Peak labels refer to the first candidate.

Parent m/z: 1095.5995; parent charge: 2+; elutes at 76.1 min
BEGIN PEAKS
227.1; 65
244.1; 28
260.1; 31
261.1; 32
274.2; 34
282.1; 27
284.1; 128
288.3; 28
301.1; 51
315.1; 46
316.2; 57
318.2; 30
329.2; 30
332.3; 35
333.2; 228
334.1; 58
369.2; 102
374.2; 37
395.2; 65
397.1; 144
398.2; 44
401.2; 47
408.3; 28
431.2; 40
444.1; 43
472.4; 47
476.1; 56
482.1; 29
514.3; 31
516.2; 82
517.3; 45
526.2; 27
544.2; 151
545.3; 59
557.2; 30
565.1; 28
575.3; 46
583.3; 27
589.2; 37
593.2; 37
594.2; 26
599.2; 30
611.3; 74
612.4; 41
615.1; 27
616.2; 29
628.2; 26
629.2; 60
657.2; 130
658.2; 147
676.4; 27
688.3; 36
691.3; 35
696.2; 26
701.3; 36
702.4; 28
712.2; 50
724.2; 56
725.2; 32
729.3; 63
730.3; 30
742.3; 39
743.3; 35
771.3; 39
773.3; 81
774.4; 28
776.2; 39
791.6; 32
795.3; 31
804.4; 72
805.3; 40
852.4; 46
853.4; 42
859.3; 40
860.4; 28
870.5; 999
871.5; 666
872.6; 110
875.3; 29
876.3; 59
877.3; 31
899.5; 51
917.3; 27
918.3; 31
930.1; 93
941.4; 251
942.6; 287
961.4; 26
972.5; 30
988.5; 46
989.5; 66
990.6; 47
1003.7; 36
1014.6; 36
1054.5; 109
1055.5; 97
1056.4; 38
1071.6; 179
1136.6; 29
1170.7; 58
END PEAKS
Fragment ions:
| m/z | ion |
|---|---|
| 260.1 | y2+ +LK |
| 476.1 | y4+ +SE |
| 589.2 | y5+ +L |
| 676.4 | y6+ +S |
| 773.3 | y7+ +P |
| 870.5 | y8+ +P |
| 941.4 | y9+ +A |
| 1054.5 | y10+ +L |
| 333.2 | b3+ +NAF |
| 616.2 | b6+ +PEG |
| 729.3 | b7+ +L |
| 876.3 | b8+ +F |
| 989.5 | b9+ +I |
| 1136.6 | b10+ +F |
| 315.1 | b3-H2O+ |
| 316.2 | b3-NH3+ |
| 599.2 | b6-NH3+ |
| 712.2 | b7-NH3+ |
| 859.3 | b8-NH3+ |
| 701.3 | a7+ |
| 658.2 | y12++ or y6-H2O+ |
| 730.3 | b7+ isotope |
| 774.4 | y7+ isotope |
| 860.4 | b8-NH3+ isotope |
| 871.5 | y8+ isotope |
| 877.3 | b8+ isotope |
| 990.6 | b9+ isotope |
Ranked matches:
1) NAFPEGLFIFLAPPSLSELK - 99%
PTMs: none | Formula: C106H160N22O28 | Mass error: +3.3 ppm | Explained intensity: 46% | Cleavages seen: 13 of 19 | Species: Bacillus subtilis | Order taken from the database: N1-F3, P4-G6, S17-E18, L19-K20

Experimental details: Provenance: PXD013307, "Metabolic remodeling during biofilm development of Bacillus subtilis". Biological source: Bacillus subtilis subsp. subtilis NCIB 3610 = ATCC 6051 = DSM 10. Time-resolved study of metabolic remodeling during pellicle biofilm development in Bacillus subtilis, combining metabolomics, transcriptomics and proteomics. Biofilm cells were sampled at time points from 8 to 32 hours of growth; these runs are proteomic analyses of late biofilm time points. The enzyme used for digestion was trypsin. Dissociation method: HCD. MS2 resolution: low (0.5 m/z tolerance).